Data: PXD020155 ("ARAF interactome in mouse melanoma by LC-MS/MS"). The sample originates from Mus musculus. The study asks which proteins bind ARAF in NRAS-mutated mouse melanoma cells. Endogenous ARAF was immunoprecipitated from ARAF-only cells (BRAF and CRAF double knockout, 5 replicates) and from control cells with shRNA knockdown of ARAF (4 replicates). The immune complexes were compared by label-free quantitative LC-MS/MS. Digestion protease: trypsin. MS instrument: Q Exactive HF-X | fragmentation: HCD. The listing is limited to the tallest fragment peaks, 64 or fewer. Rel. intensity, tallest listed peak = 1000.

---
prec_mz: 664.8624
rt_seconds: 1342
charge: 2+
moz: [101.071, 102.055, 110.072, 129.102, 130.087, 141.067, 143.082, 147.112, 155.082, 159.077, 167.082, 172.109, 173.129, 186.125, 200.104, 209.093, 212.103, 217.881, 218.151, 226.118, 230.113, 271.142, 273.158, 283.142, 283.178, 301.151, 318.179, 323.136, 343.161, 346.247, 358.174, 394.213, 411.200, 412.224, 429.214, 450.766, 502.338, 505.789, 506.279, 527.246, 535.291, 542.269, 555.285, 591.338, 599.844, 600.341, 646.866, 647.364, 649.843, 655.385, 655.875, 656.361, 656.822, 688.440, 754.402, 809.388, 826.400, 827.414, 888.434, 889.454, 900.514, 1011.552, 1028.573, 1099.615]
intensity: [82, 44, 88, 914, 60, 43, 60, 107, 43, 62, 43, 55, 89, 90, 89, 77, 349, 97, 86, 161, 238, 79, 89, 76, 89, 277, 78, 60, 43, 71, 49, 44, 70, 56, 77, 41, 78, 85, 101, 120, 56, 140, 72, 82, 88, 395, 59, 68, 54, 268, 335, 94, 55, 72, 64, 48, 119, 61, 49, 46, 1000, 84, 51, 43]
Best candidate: ASAAQPDSVGVKAK (prob. 99%)
Molecular formula: C56H97N17O20 | Share of listed intensity explained: 61% | Backbone bonds with an ion: 9 of 13 | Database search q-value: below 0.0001 | Protein's organism: Mus musculus | Order taken from the database: A1-S2, P6-D7, S8-V9, G10-V11
Annotated peaks:
147.112: y1 +K
218.151: y2 +A
346.247: y3 +K
502.338: y5 +GV
688.440: y7 +SV
900.514: y9 +PD
450.766: y9^2
1028.573: y10 +Q
1099.615: y11 +A
159.077: b2 +AS
230.113: b3 +A
301.151: b4 +A
429.214: b5 +Q
129.102: y1-18
130.087: y1-17
1011.552: y10-17
505.789: y10-18^2
506.279: y10-17^2
141.067: b2-18
212.103: b3-18
283.142: b4-18
411.200: b5-18
809.388: b9-18
273.158: a4
656.361: p-17^2
143.082: int AA
172.109: int AQ-28
200.104: int AQ
226.118: int QP
271.142: int AAQ
358.174: int SAAQ
101.071: immonium Q